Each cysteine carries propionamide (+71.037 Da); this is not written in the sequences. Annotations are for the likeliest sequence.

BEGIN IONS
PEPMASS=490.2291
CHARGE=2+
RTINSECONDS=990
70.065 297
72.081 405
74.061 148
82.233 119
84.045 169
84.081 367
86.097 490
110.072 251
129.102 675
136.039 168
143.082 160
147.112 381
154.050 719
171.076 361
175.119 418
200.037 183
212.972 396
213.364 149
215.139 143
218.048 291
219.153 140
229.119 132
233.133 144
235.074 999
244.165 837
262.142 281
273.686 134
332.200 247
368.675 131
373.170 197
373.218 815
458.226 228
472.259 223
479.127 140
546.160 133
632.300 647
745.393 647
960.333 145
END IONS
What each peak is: 175.119 [y1 +R], 373.218 [y3 +PT], 632.300 [y6 +GSD], 235.074 [b2 +SM(+15.99)], 171.076 [b2-CH4SO], 458.226 [precursor-CH4SO^2+], 373.170 [LGSD internal], 70.065 [immonium P], 74.061 [immonium T], 86.097 [immonium L/I]
Proposed sequence: SM(+15.99)LGSDPTR (confidence 98%)
PTMs: oxidation on M2; Monoisotopic mass: 978.4440 Da; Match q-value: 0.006; Protein: Transport and Golgi organization protein 2 homolog (TANGO2, Q29RZ5); Residues: 256-264; Protein's organism: Bos taurus; Observed mass: 978.444 Da; Order taken from the database: S1-M2, G4-D6, P7-T8

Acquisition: In terms of species, the sample is from Bos taurus. Digest: trypsin. The peptides were measured on Q Exactive HF.